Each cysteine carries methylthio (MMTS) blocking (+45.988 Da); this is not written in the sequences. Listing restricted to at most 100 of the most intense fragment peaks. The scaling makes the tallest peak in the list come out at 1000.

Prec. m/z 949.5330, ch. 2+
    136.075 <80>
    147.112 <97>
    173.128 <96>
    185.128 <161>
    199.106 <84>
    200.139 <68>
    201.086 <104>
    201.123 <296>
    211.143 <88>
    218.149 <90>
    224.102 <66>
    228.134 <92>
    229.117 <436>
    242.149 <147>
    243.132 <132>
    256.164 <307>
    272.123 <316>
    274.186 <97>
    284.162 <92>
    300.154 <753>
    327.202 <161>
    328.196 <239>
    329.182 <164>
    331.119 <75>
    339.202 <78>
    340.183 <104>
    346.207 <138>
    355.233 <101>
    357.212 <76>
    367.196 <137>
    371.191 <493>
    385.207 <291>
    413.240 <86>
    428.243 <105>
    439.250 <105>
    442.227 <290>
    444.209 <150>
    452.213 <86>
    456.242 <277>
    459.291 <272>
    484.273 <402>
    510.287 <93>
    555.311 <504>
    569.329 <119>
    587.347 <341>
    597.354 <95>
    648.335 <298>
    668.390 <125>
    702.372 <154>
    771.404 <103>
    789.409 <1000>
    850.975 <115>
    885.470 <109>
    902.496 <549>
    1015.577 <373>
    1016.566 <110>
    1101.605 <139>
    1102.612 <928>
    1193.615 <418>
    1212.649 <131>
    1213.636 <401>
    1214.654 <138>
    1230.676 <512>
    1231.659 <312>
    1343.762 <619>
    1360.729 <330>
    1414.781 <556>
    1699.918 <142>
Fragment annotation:
  147.11 y_1 +K
  218.15 y_2 +A
  346.21 y_3 +Q
  459.29 y_4 +I
  587.35 y_5 +Q
  702.37 y_6 +N(deam)
  789.41 y_7 +S
  902.50 y_8 +I
  1015.58 y_9 +L
  1102.61 y_10 +S
  1230.68 y_11 +Q
  1343.76 y_12 +L
  1414.78 y_13 +A
  229.12 b_2 +VE
  300.15 b_3 +A
  371.19 b_4 +A
  484.27 b_5 +L
  555.31 b_6 +A
  668.39 b_7 +L
  200.14 y_2-18
  328.20 y_3-18
  329.18 y_3-17
  771.40 y_7-18
  885.47 y_8-17
  1212.65 y_11-18
  1213.64 y_11-17
  201.12 a_2
  185.13 internal AL
  201.09 internal EA
  242.15 internal LQ
  256.16 internal AAL
  272.12 internal EAA
  327.20 internal AALA
  385.21 internal EAAL
  444.21 internal ISN(deam)Q
Leading candidate: VEAALALQSLISN(deam)QIQAK
Probability correct: 98%
Alternatives: none close
Mods: deamidation on N13; Elemental formula: C83H144N22O28; Calculated monoisotopic mass: 1897.0520 Da; Mass error: -0.3 ppm; Share of listed intensity explained: 71%; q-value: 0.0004; Source protein: Importin-8 (IPO8, O15397); Residues: 516-533; Residues the ladder does not order: V1-E2

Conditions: Species sampled: Homo sapiens. Recorded for this sample: strain: HEK293T; material: cells (anti-FLAG immunoprecipitate); time: 48 h after transfection; extract: glycine eluate, trypsin digest. The proteins had been digested by trypsin. Fragmentation by HCD; spectra measured on Q Exactive.